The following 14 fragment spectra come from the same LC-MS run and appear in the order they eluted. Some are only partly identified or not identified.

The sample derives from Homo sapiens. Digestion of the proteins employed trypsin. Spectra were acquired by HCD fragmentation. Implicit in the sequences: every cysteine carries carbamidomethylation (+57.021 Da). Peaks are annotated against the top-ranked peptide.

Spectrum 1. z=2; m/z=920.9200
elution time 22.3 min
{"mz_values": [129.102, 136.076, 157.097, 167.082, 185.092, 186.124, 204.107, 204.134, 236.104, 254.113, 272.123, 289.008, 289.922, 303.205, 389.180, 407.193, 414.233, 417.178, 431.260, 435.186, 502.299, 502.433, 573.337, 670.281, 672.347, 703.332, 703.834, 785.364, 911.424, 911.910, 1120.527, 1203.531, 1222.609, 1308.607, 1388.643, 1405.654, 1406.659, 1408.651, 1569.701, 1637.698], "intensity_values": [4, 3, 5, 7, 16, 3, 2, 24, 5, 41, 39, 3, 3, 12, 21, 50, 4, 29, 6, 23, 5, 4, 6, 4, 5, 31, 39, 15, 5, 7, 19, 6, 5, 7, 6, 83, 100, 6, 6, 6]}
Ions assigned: 204.13 [y2] | 303.21 [y3] | 431.26 [y4] | 502.30 [y5] | 573.34 [y6] | 1120.53 [y12] | 1308.61 [y14] | 1405.65 [y15] | 703.33 [y15^2] | 185.09 [b2] | 272.12 [b3] | 435.19 [b4] | 129.10 [y1-H2O] | 186.12 [y2-H2O] | 414.23 [y4-NH3] | 1388.64 [y15-NH3] | 167.08 [b2-H2O] | 254.11 [b3-H2O] | 417.18 [b4-H2O] | 157.10 [a2] | 407.19 [a4] | 911.42 [p-H2O^2] | 911.91 [p-NH3^2] | 136.08 [imm. Y] | 703.83 [y15^2+i] | 1406.66 [y15+i]
Assignment: PSSYPSTGSSSNDAAQVGK as its M+1 isotope - very likely, 90%
Molecular formula: C75H118N22O32 | Observed mass: 1839.825 Da (M+1 peak) | Stretches of unproven order: P1-S2, S6-T7, G8-D13, G18-K19

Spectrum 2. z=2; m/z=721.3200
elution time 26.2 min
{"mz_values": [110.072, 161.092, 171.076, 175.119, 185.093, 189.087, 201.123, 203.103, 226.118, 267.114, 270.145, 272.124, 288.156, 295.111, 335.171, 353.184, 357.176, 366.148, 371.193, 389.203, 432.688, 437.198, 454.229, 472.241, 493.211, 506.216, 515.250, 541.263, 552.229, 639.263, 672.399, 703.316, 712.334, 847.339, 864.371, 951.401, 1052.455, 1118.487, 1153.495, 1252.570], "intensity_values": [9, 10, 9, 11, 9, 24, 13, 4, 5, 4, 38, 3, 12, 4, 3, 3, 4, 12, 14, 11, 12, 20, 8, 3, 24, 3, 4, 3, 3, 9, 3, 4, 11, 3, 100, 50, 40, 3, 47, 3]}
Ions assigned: 175.12 [y1] | 437.20 [y3] | 552.23 [y4] | 639.26 [y5] | 864.37 [y7] | 432.69 [y7^2] | 951.40 [y8] | 1052.46 [y9] | 1153.50 [y10] | 1252.57 [y11] | 189.09 [b2] | 288.16 [b3] | 389.20 [b4] | 847.34 [y7-NH3] | 171.08 [b2-H2O] | 270.15 [b3-H2O] | 371.19 [b4-H2O] | 472.24 [b5-H2O] | 161.09 [a2] | 185.09 [internal SP] | 201.12 [internal VT] | 203.10 [internal TT] | 226.12 [internal PQ]
Assignment: TSVTTSPQSDMMR as its M+1 isotope - very likely, 90%
Molecular formula: C56H97N17O23S2 | Observed mass: 1440.625 Da (M+1 peak) | Stretches of unproven order: T1-S2, P7-Q8

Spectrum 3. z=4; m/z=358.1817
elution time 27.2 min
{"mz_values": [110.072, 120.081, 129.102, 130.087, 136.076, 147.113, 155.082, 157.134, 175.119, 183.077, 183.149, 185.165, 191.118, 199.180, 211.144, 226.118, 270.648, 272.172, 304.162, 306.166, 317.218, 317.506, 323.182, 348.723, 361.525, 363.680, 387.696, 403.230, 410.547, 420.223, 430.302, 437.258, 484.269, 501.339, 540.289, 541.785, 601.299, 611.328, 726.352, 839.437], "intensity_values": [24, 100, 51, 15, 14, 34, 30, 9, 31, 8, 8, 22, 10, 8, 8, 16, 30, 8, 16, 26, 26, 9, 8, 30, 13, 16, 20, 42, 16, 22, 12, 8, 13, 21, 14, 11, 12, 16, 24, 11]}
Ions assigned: 175.12 [y1] | 304.16 [y2] | 403.23 [y3] | 540.29 [y4] | 270.65 [y4^2] | 611.33 [y5] | 306.17 [y5^2] | 726.35 [y6] | 363.68 [y6^2] | 839.44 [y7] | 420.22 [y7^2] | 484.27 [y8^2] | 323.18 [y8^3] | 541.79 [y9^2] | 361.53 [y9^3] | 410.55 [y10^3] | 183.08 [b2-H2O] | 110.07 [imm. H] | 120.08 [imm. F]
Assignment: EAFDKLDAHVER - near certain, 99%
Molecular formula: C62H96N18O21 | Observed mass: 1428.698 Da | Stretches of unproven order: E1-A2

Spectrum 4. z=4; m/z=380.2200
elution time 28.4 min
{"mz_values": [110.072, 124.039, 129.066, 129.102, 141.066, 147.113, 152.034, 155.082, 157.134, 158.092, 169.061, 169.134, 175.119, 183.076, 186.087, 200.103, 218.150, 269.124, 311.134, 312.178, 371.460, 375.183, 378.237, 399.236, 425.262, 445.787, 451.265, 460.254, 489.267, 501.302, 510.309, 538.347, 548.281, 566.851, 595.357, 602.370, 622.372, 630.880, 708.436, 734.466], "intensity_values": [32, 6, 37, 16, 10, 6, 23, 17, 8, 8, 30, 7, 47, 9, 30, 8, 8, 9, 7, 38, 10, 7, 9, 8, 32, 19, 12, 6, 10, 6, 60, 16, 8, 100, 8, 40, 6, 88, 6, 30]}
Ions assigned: 175.12 [y1] | 312.18 [y2] | 425.26 [y3] | 538.35 [y4] | 734.47 [y6] | 445.79 [y7^2] | 510.31 [y8^2] | 566.85 [y9^2] | 378.24 [y9^3] | 602.37 [y10^2] | 630.88 [y11^2] | 186.09 [b2] | 501.30 [y8-H2O^2] | 622.37 [y11-NH3^2] | 169.06 [b2-NH3] | 158.09 [a2] | 129.07 [internal AG] | 200.10 [internal QA] | 399.24 [internal LER] | 110.07 [imm. H]
Assignment: GQAGALERPVLIHR as its M+1 isotope - very likely, 85%
Molecular formula: C66H113N23O18 | Observed mass: 1516.851 Da (M+1 peak) | Stretches of unproven order: G1-Q2, P9-V10

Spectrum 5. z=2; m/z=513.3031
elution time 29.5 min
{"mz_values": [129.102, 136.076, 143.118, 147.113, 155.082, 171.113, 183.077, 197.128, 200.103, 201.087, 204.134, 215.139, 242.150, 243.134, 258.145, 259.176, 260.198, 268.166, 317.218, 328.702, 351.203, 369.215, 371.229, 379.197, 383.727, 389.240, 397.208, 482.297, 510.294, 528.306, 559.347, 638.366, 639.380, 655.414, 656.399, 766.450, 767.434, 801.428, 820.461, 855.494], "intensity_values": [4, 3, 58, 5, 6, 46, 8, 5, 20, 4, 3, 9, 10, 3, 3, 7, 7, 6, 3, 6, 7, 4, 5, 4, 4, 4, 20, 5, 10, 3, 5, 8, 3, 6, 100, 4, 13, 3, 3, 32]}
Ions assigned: 147.11 [y1] | 260.20 [y2] | 389.24 [y3] | 559.35 [y5] | 656.40 [y6] | 328.70 [y6^2] | 855.49 [y8] | 171.11 [b2] | 242.15 [b3] | 129.10 [y1-H2O] | 371.23 [y3-H2O] | 767.43 [y7-NH3] | 143.12 [a2] | 155.08 [internal PG] | 200.10 [internal AQ] | 215.14 [internal LQ(deam)-CO] | 243.13 [internal LQ(deam)] | 268.17 [internal PGL] | 397.21 [internal PGLQ(deam)] | 510.29 [internal PGLQ(deam)L]
Assignment: AVAQPGLQ(deam)LK - near certain, 99%
Molecular formula: C46H80N12O14 | Observed mass: 1024.592 Da | Stretches of unproven order: A1-V2, G6-L7

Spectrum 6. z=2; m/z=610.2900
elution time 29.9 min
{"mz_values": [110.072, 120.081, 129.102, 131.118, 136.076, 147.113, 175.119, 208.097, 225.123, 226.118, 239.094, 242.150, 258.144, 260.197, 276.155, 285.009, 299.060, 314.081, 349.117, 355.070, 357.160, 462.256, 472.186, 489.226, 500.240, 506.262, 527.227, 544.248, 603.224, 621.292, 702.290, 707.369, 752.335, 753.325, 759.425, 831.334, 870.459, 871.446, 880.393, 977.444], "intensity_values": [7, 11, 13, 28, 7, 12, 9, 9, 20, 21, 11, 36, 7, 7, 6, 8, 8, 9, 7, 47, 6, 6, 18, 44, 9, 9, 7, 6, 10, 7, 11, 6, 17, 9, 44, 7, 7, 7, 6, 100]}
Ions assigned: 147.11 [y1] | 276.16 [y2] | 506.26 [y4] | 621.29 [y5] | 752.34 [y6] | 880.39 [y7] | 977.44 [y8] | 489.23 [y8^2] | 242.15 [b2] | 129.10 [y1-H2O] | 258.14 [y2-H2O] | 544.25 [y9-H2O^2] | 225.12 [b2-NH3] | 226.12 [internal QP] | 357.16 [internal PQM] | 472.19 [internal PQMD] | 603.22 [internal PQMDM]
Assignment: IQPQMDMVEK as its M+1 isotope - very likely, 90%
Molecular formula: C51H87N13O17S2 | Observed mass: 1218.565 Da (M+1 peak) | Stretches of unproven order: I1-Q2, M7-V8

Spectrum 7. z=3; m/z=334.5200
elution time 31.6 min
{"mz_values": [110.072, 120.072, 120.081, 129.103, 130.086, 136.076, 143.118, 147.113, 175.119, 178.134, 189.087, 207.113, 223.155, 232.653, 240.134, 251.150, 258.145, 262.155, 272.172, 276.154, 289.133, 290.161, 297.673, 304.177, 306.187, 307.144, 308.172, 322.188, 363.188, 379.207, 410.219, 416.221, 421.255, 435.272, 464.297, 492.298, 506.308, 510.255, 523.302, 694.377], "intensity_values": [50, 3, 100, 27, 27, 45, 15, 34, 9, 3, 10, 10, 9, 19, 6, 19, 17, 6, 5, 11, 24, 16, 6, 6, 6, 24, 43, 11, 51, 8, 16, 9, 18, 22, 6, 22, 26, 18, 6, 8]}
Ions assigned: 147.11 [y1] | 276.15 [y2] | 363.19 [y3] | 510.26 [y4] | 694.38 [y6] | 416.22 [y7^2] | 308.17 [b3] | 421.26 [b4] | 492.30 [b5] | 129.10 [y1-H2O] | 130.09 [y1-NH3] | 258.15 [y2-H2O] | 290.16 [b3-H2O] | 143.12 [a2] | 464.30 [a5] | 223.16 [internal IH-CO] | 251.15 [internal IH] | 322.19 [internal HLA] | 435.27 [internal IHLA] | 110.07 [imm. H] | 120.08 [imm. F]
Assignment: GIHLAFSEK - near certain, 99%
Molecular formula: C46H72N12O13 | Observed mass: 1000.538 Da | Stretches of unproven order: G1-I2

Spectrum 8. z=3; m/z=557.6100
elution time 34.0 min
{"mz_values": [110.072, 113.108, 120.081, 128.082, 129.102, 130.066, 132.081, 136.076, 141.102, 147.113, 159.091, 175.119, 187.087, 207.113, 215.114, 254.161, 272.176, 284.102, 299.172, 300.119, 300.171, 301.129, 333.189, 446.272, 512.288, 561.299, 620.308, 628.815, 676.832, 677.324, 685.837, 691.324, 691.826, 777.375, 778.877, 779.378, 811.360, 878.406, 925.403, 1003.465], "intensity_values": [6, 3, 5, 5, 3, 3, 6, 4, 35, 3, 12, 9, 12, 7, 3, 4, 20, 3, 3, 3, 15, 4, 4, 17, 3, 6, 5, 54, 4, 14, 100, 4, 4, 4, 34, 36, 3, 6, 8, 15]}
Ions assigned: 175.12 [y1] | 333.19 [y3] | 446.27 [y4] | 561.30 [y5] | 777.38 [y7] | 1003.47 [y9] | 628.82 [y11^2] | 685.84 [y12^2] | 778.88 [y13^2] | 300.17 [b2] | 215.11 [y2-NH3] | 620.31 [y11-NH3^2] | 676.83 [y12-H2O^2] | 677.32 [y12-NH3^2] | 272.18 [a2] | 254.16 [internal PR] | 301.13 [internal WN] | 159.09 [imm. W] | 779.38 [y13^2+i]
Assignment: LWNPRPESEDLTGR as its M+1 isotope - very likely, 85% / LWN(deam)PRPESEDLTGR - long shot, 5%
Molecular formula: C72H112N22O24 | Observed mass: 1669.808 Da (M+1 peak) | Stretches of unproven order: P4-R5, P6-E7, S8-E9, T12-G13

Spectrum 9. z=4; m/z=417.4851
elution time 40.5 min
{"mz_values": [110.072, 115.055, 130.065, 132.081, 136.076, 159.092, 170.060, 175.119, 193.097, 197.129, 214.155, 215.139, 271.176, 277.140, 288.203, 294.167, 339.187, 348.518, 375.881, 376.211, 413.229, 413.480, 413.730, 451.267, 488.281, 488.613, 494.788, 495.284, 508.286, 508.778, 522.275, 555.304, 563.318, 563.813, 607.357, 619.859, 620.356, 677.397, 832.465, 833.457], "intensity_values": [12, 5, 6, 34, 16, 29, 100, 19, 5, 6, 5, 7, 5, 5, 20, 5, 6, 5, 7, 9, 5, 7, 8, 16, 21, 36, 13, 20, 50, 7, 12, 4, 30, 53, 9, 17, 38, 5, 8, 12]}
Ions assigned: 175.12 [y1] | 288.20 [y2] | 451.27 [y3] | 508.29 [y4] | 607.36 [y5] | 832.47 [y7] | 494.79 [y8^2] | 563.32 [y9^2] | 375.88 [y9^3] | 619.86 [y10^2] | 271.18 [y2-NH3] | 522.28 [b8-NH3^2] | 413.23 [p-NH3^4] | 110.07 [imm. H] | 136.08 [imm. Y] | 159.09 [imm. W] | 376.21 [y9^3+i] | 413.48 [p-NH3^4+i] | 413.73 [p-NH3^4+2i]
Assignment: WQ(deam)LLHRPQVGYIR - toss-up, 60% / WQLLHRPQ(deam)VGYIR - long shot, 35%
Observed mass: 1665.911 Da

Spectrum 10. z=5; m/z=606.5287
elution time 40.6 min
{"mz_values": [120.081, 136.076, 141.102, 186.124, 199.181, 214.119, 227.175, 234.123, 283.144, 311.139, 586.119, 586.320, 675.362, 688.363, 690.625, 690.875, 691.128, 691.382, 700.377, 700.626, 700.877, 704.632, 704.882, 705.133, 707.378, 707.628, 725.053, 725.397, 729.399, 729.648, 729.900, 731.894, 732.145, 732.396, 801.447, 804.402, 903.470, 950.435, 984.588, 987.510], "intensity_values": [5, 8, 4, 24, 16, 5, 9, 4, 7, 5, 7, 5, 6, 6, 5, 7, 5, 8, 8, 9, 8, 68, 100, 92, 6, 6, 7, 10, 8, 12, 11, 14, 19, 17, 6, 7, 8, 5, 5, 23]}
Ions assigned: 691.38 [y16^3] | 725.05 [y17^3] | 214.12 [b2] | 186.12 [a2] | 136.08 [imm. Y]
Assignment: NVGWRDKTSYRWQLLHRPQVGYIR - toss-up, 60%
Observed mass: 3027.607 Da

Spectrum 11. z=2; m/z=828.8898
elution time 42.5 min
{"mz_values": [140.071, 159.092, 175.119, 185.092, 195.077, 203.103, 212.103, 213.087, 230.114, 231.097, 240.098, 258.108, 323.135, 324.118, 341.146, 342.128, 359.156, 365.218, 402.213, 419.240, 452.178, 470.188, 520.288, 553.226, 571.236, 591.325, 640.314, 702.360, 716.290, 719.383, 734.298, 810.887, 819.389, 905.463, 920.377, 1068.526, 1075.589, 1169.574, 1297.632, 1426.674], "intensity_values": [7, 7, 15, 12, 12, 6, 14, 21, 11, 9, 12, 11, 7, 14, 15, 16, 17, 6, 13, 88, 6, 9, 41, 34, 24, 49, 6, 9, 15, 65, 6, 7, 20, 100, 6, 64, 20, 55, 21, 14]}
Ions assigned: 175.12 [y1] | 419.24 [y3] | 520.29 [y4] | 591.33 [y5] | 719.38 [y6] | 905.46 [y7] | 1068.53 [y8] | 1169.57 [y9] | 1297.63 [y10] | 1426.67 [y11] | 230.11 [b2] | 359.16 [b3] | 402.21 [y3-NH3] | 702.36 [y6-NH3] | 640.31 [y10-H2O^2] | 212.10 [b2-H2O] | 213.09 [b2-NH3] | 341.15 [b3-H2O] | 342.13 [b3-NH3] | 470.19 [b4-NH3] | 571.24 [b5-NH3] | 734.30 [b6-NH3] | 920.38 [b7-NH3] | 819.39 [p-H2O^2] | 203.10 [internal TE-CO] | 231.10 [internal TE] | 240.10 [internal EQ-H2O] | 258.11 [internal EQ] | 159.09 [imm. W]
Assignment: QTEQTYWQATPFR as its M+1 isotope - very likely, 90%
Molecular formula: C75H106N20O23 | Observed mass: 1655.765 Da (M+1 peak) | Stretches of unproven order: Q1-T2, P11-F12

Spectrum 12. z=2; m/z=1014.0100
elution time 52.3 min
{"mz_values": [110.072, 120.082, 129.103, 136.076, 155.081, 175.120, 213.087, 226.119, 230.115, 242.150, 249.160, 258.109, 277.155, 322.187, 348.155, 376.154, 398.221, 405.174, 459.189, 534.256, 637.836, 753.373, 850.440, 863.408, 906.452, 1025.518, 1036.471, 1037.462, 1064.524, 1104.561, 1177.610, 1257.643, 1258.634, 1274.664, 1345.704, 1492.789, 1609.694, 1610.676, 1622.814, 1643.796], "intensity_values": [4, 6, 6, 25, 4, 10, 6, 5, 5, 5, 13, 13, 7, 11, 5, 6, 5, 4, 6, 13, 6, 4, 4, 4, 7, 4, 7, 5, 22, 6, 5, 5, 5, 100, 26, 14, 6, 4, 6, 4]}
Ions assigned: 175.12 [y1] | 322.19 [y2] | 906.45 [y8] | 1064.52 [y10] | 1274.66 [y12] | 637.84 [y12^2] | 1345.70 [y13] | 1492.79 [y14] | 277.16 [b2] | 534.26 [b4] | 1257.64 [y12-NH3] | 249.16 [a2] | 230.12 [internal QE-CO] | 242.15 [internal LQ] | 258.11 [internal QE] | 348.16 [internal EFA] | 405.17 [internal QEF] | 110.07 [imm. H] | 120.08 [imm. F] | 136.08 [imm. Y]
Assignment: YLQEFAPLGTGGGLYHFR as its M+1 isotope - very likely, 90%
Molecular formula: C96H136N24O25 | Observed mass: 2026.005 Da (M+1 peak) | Stretches of unproven order: Y1-L2, Q3-E4, P7-L8, G9-T10, G11-H16

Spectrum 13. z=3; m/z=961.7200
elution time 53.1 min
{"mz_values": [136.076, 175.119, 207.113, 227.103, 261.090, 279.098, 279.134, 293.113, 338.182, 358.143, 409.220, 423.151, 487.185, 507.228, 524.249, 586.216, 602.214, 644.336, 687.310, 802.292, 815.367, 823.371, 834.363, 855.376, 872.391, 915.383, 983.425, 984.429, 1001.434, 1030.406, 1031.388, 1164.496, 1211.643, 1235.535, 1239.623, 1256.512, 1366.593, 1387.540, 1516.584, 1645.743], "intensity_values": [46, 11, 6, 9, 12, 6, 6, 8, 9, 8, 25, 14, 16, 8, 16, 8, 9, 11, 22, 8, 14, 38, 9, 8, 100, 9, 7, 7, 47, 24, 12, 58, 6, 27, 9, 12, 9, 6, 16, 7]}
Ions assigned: 175.12 [y1] | 338.18 [y2] | 409.22 [y3] | 524.25 [y4] | 687.31 [y5] | 815.37 [y6] | 872.39 [y7] | 1001.43 [y8] | 1164.50 [y9] | 1235.54 [y10] | 1366.59 [y11] | 423.15 [b4] | 586.22 [b5] | 802.29 [b7] | 915.38 [b8] | 1030.41 [b9] | 1256.51 [b11] | 1387.54 [b12] | 1516.58 [b13] | 507.23 [y4-NH3] | 855.38 [y7-NH3] | 983.43 [y8-H2O] | 227.10 [internal PE] | 261.09 [internal EM] | 279.10 [internal YD] | 293.11 [internal YE] | 358.14 [internal PEM] | 487.19 [internal PEME] | 136.08 [imm. Y] | 984.43 [y8-H2O+i]
Assignment: SGYDYSELDPEMEMAYEGQYDAYR as its M+1 isotope - very likely, 90%
Molecular formula: C125H172N28O47S2 | Observed mass: 2882.138 Da (M+1 peak) | Stretches of unproven order: S1-D4, S6-E7, P10-E11

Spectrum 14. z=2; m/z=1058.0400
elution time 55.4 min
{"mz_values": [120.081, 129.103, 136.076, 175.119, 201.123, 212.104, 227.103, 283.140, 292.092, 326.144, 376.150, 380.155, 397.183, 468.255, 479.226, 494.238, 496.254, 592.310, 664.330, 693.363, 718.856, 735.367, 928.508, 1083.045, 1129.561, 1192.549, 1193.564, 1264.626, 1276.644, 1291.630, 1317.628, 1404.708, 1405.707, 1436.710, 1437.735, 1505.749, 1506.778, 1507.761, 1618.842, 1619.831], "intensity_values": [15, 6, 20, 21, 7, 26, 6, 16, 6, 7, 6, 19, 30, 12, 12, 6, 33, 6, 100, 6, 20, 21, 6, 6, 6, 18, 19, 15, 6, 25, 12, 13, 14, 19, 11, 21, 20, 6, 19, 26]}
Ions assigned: 664.33 [y5] | 735.37 [y6] | 1192.55 [y10] | 1291.63 [y11] | 1404.71 [y12] | 1505.75 [y13] | 1618.84 [y14] | 212.10 [b2] | 326.14 [b3] | 397.18 [b4] | 496.25 [b5] | 129.10 [y1-H2O] | 380.16 [b4-NH3] | 479.23 [b5-NH3] | 592.31 [b6-NH3] | 693.36 [b7-NH3] | 468.26 [a5] | 227.10 [internal PE] | 283.14 [internal PNA] | 136.08 [imm. Y] | 1405.71 [y12+i]
Assignment: NPNAVLTLVDDNLAPEYQK as its M+1 isotope - very likely, 90%
Molecular formula: C93H148N24O32 | Observed mass: 2114.065 Da (M+1 peak) | Stretches of unproven order: N1-P2, D10-L13, P15-K19